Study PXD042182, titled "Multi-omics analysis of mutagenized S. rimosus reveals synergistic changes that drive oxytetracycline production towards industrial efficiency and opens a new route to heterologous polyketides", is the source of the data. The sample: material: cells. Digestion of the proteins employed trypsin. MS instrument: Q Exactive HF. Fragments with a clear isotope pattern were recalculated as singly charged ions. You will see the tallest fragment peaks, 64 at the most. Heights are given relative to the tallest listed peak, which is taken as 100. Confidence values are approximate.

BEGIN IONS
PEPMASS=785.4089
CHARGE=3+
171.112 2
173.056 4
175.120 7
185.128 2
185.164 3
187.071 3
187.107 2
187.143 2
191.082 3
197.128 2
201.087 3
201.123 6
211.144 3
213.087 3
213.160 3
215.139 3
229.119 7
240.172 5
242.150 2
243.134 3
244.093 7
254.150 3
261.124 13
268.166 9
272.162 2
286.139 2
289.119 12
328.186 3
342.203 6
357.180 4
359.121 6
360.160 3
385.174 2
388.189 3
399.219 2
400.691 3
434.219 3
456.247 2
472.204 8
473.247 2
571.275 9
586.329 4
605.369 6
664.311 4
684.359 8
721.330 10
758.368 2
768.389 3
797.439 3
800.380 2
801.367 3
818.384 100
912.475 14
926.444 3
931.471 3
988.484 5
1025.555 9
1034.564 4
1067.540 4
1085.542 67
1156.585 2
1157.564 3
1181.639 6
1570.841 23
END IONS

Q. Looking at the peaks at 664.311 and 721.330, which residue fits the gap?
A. Observed 57.019, residue mass 57.021, matched to glycine (G).

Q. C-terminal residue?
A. Arginine (R).

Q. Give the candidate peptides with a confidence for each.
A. N(+0.98)GADLVLLDLMLPGLPGTEVC(+57.02)R
Probability correct: 98%

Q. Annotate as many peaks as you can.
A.
y1 175.12
y3 434.22
y5 664.31
y6 721.33
y7 818.38
y8 931.47
y9 988.48
y10 1085.54
b2 173.06
b3 244.09
b4 359.12
b5 472.20
b6 571.28
b7 684.36
b8 797.44
b9 912.48
b10 1025.56
b11 1156.59
y7-18 800.38
y7-18^2 400.69
y10-18 1067.54
internal GL 171.11
internal LV-28 185.16
internal AD 187.07
internal DL-28 201.12
internal LP 211.14
internal LV 213.16
internal DL 229.12
internal LPG 268.17
internal DLV 328.19
internal LLD 342.20
internal GADL 357.18
internal DLM 360.16
internal PGTE 385.17
internal LDLM 473.25